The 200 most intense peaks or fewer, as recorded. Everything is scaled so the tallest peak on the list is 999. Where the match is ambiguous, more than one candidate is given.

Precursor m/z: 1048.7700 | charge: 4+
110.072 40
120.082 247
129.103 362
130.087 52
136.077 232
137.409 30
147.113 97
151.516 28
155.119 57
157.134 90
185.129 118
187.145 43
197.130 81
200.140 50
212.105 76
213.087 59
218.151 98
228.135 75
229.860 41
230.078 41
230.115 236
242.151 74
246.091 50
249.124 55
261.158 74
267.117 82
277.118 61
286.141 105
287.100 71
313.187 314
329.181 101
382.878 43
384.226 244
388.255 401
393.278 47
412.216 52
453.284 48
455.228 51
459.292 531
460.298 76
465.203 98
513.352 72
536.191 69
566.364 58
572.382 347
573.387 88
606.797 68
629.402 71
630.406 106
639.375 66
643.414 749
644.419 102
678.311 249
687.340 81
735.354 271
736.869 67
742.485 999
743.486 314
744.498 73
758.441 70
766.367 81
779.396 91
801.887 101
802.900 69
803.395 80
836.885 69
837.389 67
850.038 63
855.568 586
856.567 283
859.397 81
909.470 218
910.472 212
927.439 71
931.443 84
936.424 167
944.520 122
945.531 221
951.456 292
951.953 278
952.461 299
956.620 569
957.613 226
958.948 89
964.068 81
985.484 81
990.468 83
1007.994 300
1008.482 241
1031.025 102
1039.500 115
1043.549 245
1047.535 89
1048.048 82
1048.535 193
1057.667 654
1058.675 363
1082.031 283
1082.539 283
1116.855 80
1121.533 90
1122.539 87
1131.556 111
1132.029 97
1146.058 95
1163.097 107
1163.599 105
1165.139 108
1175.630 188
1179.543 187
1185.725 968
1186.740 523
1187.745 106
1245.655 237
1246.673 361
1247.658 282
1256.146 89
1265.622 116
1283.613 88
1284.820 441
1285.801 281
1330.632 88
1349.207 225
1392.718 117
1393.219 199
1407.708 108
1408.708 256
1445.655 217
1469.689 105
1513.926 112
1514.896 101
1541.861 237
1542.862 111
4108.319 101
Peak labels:
147.113	y1 +K
218.151	y2 +A
388.255	y4 +GL
459.292	y5 +A
572.382	y6 +L
643.414	y7 +A
742.485	y8 +V
855.568	y9 +L
956.620	y10 +T
1057.667	y11 +T
1185.725	y12 +Q
1132.029	b19 2+
130.087	y1-NH3
200.140	y2-H2O
1445.655	b25-H2O 2+
129.103	a1
242.151	int LAG
313.187	int ALAG
329.181	int TQV
110.072	Imm-H
120.082	Imm-F
136.077	Imm-Y
460.298	y5 isotope
573.387	y6 isotope
644.419	y7 isotope
743.486	y8 isotope
856.567	y9 isotope
1058.675	y11 isotope
Peptide call: (carb)-IQAYGMKPHDIFEANDLFENGNMTQVQTTLVALAGLAK
Confidence in the match: weak
Alternatives: IQAYGMK(carb)PHDIFEANDLFENGNMTQVQTTLVALAGLAK (weak)
Protein: Calponin-3 (CNN3, Q15417); Position in protein: 93-130; Organism: Homo sapiens; Measured neutral mass: 4191.051 Da

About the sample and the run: Biological source: Homo sapiens. Frag. method: HCD.